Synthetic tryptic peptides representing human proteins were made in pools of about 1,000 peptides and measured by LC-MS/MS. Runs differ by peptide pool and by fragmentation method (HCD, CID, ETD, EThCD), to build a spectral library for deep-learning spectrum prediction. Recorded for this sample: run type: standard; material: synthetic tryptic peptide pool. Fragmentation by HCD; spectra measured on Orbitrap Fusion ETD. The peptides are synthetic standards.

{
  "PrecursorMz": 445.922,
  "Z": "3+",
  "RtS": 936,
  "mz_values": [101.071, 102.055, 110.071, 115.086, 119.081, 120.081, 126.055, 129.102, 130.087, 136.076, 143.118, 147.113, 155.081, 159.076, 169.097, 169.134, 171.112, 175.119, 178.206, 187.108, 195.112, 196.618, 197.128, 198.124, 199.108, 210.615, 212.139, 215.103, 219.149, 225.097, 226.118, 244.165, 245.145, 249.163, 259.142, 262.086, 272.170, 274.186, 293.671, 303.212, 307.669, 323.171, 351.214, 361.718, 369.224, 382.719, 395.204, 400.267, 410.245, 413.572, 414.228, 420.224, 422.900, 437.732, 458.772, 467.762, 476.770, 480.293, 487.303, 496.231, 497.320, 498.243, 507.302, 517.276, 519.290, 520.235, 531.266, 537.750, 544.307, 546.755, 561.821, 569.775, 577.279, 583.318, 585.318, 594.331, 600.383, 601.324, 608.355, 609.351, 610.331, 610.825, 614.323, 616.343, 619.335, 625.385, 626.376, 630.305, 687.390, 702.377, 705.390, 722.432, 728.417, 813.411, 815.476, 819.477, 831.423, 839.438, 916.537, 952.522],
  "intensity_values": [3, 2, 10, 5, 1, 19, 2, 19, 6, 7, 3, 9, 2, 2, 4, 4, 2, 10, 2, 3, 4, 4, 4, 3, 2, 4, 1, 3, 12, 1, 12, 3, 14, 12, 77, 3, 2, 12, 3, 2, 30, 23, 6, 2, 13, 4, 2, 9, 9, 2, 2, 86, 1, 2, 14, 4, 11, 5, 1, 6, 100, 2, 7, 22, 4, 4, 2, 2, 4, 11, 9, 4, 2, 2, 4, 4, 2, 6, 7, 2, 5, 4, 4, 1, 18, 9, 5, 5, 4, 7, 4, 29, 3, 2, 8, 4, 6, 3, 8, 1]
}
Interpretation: PPQPPPPQPPRK
Match probability: 99%
Modifications: none
Elemental formula: C62H98N18O15
Theoretical neutral mass: 1334.7459 Da
Explained intensity: 48%
Backbone bonds with an ion: 10 of 11
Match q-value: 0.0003
Neutral mass: 1334.744 Da
Residues whose order the peaks leave open: P7-Q8
Explained peaks: 147.11 (y1), 303.21 (y2), 400.27 (y3), 497.32 (y4), 249.16 (y4^2), 722.43 (y6), 361.72 (y6^2), 819.48 (y7), 410.25 (y7^2), 916.54 (y8), 458.77 (y8^2), 507.30 (y9^2), 413.57 (y11^3), 195.11 (b2), 323.17 (b3), 420.22 (b4), 517.28 (b5), 839.44 (b8), 129.10 (y1-H2O), 130.09 (y1-NH3), 480.29 (y4-NH3), 608.36 (y5-NH3), 198.12 (internal-PQ-CO), 226.12 (internal-PQ), 351.21 (internal-PPR), 614.32 (internal-PQPPPP), 101.07 (imm. Q), 609.35 (y5-NH3 iso1)